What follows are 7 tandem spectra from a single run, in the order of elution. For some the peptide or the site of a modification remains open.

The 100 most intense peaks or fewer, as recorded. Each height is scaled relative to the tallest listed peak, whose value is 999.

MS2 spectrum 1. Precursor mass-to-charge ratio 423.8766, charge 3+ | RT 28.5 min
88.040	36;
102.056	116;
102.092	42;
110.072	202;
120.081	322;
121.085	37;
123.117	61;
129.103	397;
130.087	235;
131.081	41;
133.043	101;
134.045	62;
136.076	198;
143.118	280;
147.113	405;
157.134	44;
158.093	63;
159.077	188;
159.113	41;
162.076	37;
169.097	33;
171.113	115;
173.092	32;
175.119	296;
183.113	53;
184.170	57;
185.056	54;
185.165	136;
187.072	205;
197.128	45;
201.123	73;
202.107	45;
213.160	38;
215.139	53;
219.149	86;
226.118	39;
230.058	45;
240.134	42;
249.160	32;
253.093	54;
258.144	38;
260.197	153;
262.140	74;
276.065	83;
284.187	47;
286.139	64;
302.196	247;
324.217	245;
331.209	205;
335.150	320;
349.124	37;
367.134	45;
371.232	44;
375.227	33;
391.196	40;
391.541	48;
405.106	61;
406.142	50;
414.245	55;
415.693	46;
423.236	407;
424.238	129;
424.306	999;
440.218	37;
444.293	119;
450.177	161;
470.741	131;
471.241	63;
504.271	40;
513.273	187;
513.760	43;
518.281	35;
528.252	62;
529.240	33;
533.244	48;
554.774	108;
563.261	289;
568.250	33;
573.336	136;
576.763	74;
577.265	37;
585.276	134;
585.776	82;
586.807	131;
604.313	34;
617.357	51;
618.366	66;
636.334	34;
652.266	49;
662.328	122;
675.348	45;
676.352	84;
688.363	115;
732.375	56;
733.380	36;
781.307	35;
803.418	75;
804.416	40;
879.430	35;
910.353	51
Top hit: VNDHADVEELK via the M+1 peak 99%
Protein: ornithine carbamoyltransferase (OTC, D8LLH5)
Measured neutral mass: 1268.608 Da (M+1 peak)
Assigned peaks: immonium D (88.040), immonium E (102.056), immonium H (110.072), y1-H2O (129.103), y1-NH3 (130.087), y1 (147.113), y2 (260.197), y3-H2O (371.232), y8^2 (470.741), y8^2+i (471.241), y4 (518.281), y9^2 (528.252), y10-NH3^2 (576.763), y10-NH3^2+i (577.265), y10^2 (585.276), y10^2+i (585.776), y5 (617.357), b6 (652.266), y6 (732.375), y6+i (733.380), y7 (803.418), y7+i (804.416)

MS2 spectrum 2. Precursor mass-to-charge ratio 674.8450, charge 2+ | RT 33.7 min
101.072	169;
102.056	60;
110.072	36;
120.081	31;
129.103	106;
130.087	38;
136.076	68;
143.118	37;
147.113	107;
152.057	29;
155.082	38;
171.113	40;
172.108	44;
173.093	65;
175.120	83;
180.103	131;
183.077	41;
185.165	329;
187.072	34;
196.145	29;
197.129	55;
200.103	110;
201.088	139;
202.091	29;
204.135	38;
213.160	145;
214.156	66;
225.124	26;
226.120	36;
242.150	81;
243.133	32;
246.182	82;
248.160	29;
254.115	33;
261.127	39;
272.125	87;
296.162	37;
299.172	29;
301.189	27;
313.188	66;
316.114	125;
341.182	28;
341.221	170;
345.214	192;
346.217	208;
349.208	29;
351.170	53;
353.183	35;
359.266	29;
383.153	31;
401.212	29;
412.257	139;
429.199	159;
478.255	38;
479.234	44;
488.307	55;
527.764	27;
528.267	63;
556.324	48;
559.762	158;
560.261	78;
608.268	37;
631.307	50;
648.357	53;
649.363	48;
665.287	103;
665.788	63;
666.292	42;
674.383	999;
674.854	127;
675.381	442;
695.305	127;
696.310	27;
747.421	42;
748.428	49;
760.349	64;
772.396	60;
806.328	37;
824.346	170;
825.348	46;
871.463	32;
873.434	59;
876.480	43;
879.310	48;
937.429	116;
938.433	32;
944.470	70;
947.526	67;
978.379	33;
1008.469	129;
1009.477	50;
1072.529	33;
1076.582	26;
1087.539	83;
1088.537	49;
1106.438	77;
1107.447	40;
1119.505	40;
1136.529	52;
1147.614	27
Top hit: EAAEAQVAVETTK via the M+2 peak 90%
Protein: ATP synthase F1 complex delta/epsilon subunit N-terminal domain-containing protein (Esi_0327_0019, D7FXG0)
Measured neutral mass: 1347.675 Da (M+2 peak)
Assigned peaks: immonium Q (101.072), a1 (102.056), y1-H2O (129.103), y1-NH3 (130.087), y1 (147.113), a2 (173.093), b2-H2O (183.077), b2 (201.088), b2+i (202.091), y2 (248.160), b3-H2O (254.115), b3 (272.125), y3 (349.208), b4-H2O (383.153), y4 (478.255), y6 (648.357), y6+i (649.363), y7 (747.421), y7+i (748.428)

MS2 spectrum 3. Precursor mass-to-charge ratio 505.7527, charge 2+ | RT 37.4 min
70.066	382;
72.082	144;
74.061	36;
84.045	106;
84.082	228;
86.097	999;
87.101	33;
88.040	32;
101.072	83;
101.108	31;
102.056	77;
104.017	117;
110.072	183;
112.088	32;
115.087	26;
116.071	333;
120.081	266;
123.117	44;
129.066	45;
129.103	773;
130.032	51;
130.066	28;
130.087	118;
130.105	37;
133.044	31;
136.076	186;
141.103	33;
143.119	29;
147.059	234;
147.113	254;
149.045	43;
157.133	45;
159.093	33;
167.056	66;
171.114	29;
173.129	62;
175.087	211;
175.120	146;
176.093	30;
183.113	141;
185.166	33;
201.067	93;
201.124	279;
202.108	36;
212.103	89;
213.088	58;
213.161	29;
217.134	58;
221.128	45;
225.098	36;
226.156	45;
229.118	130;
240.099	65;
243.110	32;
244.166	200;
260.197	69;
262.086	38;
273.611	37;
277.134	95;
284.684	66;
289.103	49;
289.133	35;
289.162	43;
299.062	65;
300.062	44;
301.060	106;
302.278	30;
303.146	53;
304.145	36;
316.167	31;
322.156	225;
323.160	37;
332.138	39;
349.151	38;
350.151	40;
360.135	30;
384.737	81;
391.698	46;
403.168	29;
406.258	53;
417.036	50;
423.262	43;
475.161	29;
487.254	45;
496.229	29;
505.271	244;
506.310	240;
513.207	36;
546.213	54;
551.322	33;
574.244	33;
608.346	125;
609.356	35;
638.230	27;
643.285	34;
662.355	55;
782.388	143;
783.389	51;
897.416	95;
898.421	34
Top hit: LDC(pam)GGAYIK 75%
Measured neutral mass: 1009.491 Da
Assigned peaks: immonium K-NH3 (84.082), immonium L/I (86.097), immonium L/I+i (87.101), immonium D (88.040), immonium K (101.108), y1-H2O (129.103), y1-NH3 (130.087), immonium Y (136.076), y1 (147.113), a2 (201.124), b2 (229.118), y2 (260.197), int. GGAY (349.151), int. C(pam)GGA (360.135), y7^2 (391.698), b3 (403.168), y3 (423.262), y5 (551.322), y6 (608.346), y7 (782.388), y7+i (783.389), y8 (897.416), y8+i (898.421)

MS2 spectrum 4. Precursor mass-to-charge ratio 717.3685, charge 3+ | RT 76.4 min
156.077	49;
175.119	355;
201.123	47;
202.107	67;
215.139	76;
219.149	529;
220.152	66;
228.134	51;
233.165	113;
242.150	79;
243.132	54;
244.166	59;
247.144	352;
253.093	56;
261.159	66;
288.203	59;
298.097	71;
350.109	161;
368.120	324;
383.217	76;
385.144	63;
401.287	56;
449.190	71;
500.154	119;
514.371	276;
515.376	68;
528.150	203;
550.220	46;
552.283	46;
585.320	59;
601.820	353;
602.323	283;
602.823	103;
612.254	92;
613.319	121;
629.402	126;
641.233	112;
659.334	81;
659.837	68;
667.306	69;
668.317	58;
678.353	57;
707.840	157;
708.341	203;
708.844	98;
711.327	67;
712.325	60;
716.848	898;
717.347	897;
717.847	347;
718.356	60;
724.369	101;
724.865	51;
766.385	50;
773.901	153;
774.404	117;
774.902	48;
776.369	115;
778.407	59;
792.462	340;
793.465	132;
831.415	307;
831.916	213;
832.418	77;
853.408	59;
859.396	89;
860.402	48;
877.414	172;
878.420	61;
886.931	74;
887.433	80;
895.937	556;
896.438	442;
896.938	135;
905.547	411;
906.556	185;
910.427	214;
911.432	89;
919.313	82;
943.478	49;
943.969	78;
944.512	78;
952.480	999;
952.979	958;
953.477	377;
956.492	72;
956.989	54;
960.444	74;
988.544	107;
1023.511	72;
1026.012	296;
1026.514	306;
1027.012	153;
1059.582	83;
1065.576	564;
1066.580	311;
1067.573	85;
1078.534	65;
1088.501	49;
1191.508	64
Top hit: VFLEN(deam)VIRDSVTYTEHAR 99%
Mass error: +1.5 ppm
Measured neutral mass: 2149.084 Da
Assigned peaks: y1 (175.119), int. VT (201.123), int. LE-CO (215.139), a2 (219.149), a2+i (220.152), int. FL-CO (233.165), int. LE (243.132), b2 (247.144), int. FL (261.159), y3 (383.217), y12^2 (724.369), y12^2+i (724.865), y13^2 (773.901), y13^2+i (774.404), y13^2+2i (774.902), y6 (776.369), y14^2 (831.415), y14^2+i (831.916), y14^2+2i (832.418), y7-H2O (859.396), y7-H2O+i (860.402), y7 (877.414), y7+i (878.420), y15-H2O^2 (886.931), y15-H2O^2+i (887.433), y15^2 (895.937), y15^2+i (896.438), y15^2+2i (896.938), y16-H2O^2 (943.478), b16-H2O^2 (943.969), y16^2 (952.480), y16^2+i (952.979), y16^2+2i (953.477), y17^2 (1026.012), y17^2+i (1026.514), y17^2+2i (1027.012)

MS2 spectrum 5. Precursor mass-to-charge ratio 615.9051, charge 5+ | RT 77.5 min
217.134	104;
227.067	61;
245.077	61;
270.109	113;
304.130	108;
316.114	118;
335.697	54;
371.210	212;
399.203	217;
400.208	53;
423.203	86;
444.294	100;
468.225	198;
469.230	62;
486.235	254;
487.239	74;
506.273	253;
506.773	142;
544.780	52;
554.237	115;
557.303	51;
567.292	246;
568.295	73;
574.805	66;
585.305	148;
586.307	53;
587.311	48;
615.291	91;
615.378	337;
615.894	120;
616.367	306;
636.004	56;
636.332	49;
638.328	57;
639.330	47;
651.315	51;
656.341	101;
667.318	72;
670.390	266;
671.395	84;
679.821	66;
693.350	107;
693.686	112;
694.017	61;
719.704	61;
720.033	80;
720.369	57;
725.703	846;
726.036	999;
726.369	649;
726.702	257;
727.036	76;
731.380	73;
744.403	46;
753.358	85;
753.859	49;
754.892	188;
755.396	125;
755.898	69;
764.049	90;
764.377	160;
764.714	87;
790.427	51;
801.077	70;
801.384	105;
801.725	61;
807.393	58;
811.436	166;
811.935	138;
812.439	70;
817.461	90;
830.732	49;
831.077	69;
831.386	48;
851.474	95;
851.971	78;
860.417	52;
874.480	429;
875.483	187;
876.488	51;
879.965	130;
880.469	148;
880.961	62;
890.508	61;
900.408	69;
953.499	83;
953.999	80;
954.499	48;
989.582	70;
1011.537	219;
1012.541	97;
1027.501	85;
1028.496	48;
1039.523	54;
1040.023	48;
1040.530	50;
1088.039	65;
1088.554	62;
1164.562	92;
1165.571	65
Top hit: PGPFSVAEDPGDFHIFNVHHGFPEGLVR via the M+1 peak 99%
Protein: V-type proton ATPase subunit (Esi_0000_0121, D8LAZ9)
Measured neutral mass: 3074.489 Da (M+1 peak)
Assigned peaks: int. ED-H2O (227.067), int. ED (245.077), int. DPG (270.109), int. AED (316.114), y6^2 (335.697), a4 (371.210), b4 (399.203), b4+i (400.208), y4 (444.294), b5-H2O (468.225), b5-H2O+i (469.230), b5 (486.235), b5+i (487.239), y9^2 (506.273), y9^2+i (506.773), int. PGDFH (554.237), b6-H2O (567.292), b6-H2O+i (568.295), y10^2 (574.805), b6 (585.305), b6+i (586.307), y16^3 (636.004), b7-H2O (638.328), b7-H2O+i (639.330), b7 (656.341), int. PGDFHI (667.318), y6 (670.390), y6+i (671.395), y18^3 (693.350), y18^3+i (693.686), y18^3+2i (694.017), y19^3 (725.703), y19^3+i (726.036), y19^3+2i (726.369), y19^3+3i (726.702), b21^3 (753.358), y13^2 (754.892), y13^2+i (755.396), y13^2+2i (755.898), y20^3 (764.049), y20^3+i (764.377), y20^3+2i (764.714), y14^2 (811.436), y14^2+i (811.935), y14^2+2i (812.439), y7 (817.461), y22^3 (830.732), y8 (874.480), y8+i (875.483), y8+2i (876.488), y15^2 (879.965), y15^2+i (880.469), b9 (900.408), y16^2 (953.499), y16^2+i (953.999), y16^2+2i (954.499), y9 (1011.537), y9+i (1012.541), y18^2 (1039.523), y18^2+i (1040.023), y18^2+2i (1040.530), y19^2 (1088.039)

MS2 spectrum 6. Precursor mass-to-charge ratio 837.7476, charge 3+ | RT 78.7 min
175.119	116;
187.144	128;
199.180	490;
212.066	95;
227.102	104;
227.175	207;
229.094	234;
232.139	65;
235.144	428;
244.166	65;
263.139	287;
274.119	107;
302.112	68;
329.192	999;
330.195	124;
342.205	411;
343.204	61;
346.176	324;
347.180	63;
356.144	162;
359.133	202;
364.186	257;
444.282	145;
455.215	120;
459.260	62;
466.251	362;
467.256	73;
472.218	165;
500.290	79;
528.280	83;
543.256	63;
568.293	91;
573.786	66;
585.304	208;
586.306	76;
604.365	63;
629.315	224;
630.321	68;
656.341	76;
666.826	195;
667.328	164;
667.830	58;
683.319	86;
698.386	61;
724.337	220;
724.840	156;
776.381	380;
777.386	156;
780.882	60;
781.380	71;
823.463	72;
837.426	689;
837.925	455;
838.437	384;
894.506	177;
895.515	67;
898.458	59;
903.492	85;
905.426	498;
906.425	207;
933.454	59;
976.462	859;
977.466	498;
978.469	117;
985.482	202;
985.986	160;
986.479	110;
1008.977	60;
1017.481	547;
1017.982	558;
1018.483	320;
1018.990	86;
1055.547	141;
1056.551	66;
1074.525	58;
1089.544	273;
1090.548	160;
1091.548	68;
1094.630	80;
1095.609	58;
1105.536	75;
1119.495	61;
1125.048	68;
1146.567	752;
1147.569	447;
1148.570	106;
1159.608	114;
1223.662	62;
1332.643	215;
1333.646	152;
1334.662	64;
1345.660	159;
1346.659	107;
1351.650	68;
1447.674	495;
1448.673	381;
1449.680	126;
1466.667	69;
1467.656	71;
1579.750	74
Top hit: YVTIPEEVLDM(ox)VQEEDLSKEK via the M+1 peak 99%
Protein: U6 snRNA-associated Sm-like protein LSm4 (LSm4, D7G8J7)
Measured neutral mass: 2510.221 Da (M+1 peak)
Assigned peaks: a2 (235.144), b2 (263.139), b3-H2O (346.176), b3-H2O+i (347.180), b3 (364.186), b4-H2O (459.260), y5 (604.365), y13-H2O^2 (781.380), y17-CH4SO^2 (985.482), y17-CH4SO^2+i (985.986), y17-CH4SO^2+2i (986.479), y17-NH3^2 (1008.977), y17^2 (1017.481), y17^2+i (1017.982), y17^2+2i (1018.483), y17^2+3i (1018.990), y9 (1105.536), y11 (1351.650), y12 (1466.667), y13 (1579.750)

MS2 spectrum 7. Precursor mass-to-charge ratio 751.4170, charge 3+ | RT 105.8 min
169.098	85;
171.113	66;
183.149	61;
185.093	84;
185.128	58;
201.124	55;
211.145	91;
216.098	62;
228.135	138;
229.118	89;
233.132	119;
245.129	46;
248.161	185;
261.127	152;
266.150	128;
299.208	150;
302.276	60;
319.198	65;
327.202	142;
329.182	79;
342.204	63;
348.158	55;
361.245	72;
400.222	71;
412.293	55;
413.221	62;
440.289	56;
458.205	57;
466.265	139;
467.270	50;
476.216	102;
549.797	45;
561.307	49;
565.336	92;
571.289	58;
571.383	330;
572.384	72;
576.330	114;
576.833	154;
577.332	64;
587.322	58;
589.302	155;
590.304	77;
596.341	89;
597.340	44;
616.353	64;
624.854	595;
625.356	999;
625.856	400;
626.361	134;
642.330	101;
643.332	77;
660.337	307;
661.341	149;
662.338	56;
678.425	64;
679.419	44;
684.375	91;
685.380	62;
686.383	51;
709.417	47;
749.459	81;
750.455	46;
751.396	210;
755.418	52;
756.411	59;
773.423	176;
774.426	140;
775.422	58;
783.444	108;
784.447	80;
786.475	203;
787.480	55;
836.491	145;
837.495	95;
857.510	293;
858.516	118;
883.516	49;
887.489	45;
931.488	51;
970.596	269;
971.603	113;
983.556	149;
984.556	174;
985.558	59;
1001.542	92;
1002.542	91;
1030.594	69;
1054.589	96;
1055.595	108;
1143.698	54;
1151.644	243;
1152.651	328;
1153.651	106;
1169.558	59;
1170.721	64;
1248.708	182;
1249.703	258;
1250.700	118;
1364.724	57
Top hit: M(ox)LSQLAILDPPAFSALVFATK via the M+3 peak 99%
Protein: Large ribosomal subunit protein bL20c (rpl20, D1J766)
Measured neutral mass: 2251.229 Da (M+3 peak)
Assigned peaks: a2 (233.132), y2 (248.161), b2 (261.127), int. PPA (266.150), y3 (319.198), int. LSQ (329.182), int. ILD (342.204), b3 (348.158), int. SQLA (400.222), int. PPAF (413.221), b4-H2O (458.205), y4 (466.265), y4+i (467.270), b4 (476.216), a5 (561.307), y5 (565.336), b5-H2O (571.289), y11^2 (576.330), y11^2+i (576.833), y11^2+2i (577.332), int. PAFSAL (587.322), b5 (589.302), b5+i (590.304), b6-CH4SO (596.341), b6-CH4SO+i (597.340), y12^2 (624.854), y12^2+i (625.356), y12^2+2i (625.856), y12^2+3i (626.361), b6-H2O (642.330), b6-H2O+i (643.332), b6 (660.337), b6+i (661.341), y6 (678.425), y7 (749.459), b7-H2O (755.418), b7-NH3 (756.411), b7 (773.423), b7+i (774.426), b7+2i (775.422), y8 (836.491), y8+i (837.495), y9 (983.556), y9+i (984.556), y9+2i (985.558), b9 (1001.542), b9+i (1002.542), y10 (1054.589), y10+i (1055.595), y11 (1151.644), y11+i (1152.651), y11+2i (1153.651), y12 (1248.708), y12+i (1249.703), y12+2i (1250.700)

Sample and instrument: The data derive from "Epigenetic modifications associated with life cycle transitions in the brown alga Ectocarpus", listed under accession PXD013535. The sample material stems from Ectocarpus siliculosus. Conditions of this sample: strain: Ec32; material: histones from isolated nuclei; extract: acid-extracted histones, SDS-PAGE gel band, protease digest. Proteins were digested with trypsin. Acquired on Q Exactive HF-X with HCD.